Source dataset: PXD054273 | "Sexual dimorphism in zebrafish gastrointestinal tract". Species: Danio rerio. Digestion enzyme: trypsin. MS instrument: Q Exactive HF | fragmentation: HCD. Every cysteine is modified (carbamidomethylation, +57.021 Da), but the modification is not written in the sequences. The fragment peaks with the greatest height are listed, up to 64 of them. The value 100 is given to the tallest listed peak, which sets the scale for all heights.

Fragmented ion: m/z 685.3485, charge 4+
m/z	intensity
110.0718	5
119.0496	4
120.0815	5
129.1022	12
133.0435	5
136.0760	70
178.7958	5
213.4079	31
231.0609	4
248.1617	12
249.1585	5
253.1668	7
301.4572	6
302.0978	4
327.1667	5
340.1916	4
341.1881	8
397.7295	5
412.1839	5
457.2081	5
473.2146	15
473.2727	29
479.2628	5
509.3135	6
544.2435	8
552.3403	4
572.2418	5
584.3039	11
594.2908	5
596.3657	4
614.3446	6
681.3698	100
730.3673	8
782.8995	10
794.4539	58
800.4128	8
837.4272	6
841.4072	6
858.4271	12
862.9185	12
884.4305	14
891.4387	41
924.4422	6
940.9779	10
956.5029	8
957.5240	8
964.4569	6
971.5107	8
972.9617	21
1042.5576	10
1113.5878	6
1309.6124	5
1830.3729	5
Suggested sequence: IRPAAGDIYGCTVNHAALQEQPQTK
Assignment confidence: almost certain
Elemental formula: C117H188N36O38S | Calculated mass: 2737.3606 Da | Matched intensity: 77% | Bond coverage: 13 of 24 | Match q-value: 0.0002 | Neutral mass: 2737.365 Da
Peak identities: 248.1617 -> y2 | 473.2727 -> y4 | 730.3673 -> y6 | 858.4271 -> y7 | 971.5107 -> y8 | 1042.5576 -> y9 | 1113.5878 -> y10 | 782.8995 -> y14++ | 862.9185 -> y15++ | 891.4387 -> y16++ | 972.9617 -> y17++ | 509.3135 -> b5 | 681.3698 -> b7 | 341.1881 -> b7++ | 794.4539 -> b8 | 397.7295 -> b8++ | 957.5240 -> b9 | 479.2628 -> b9++ | 884.4305 -> b17++ | 940.9779 -> b18++ | 129.1022 -> y1-H2O | 584.3039 -> y5-NH3 | 841.4072 -> y7-NH3 | 964.4569 -> y17-NH3++ | 253.1668 -> b2-NH3 | 327.1667 -> int PQT | 412.1839 -> int PAAGD | 110.0718 -> immonium H | 133.0435 -> immonium C(cam) | 136.0760 -> immonium Y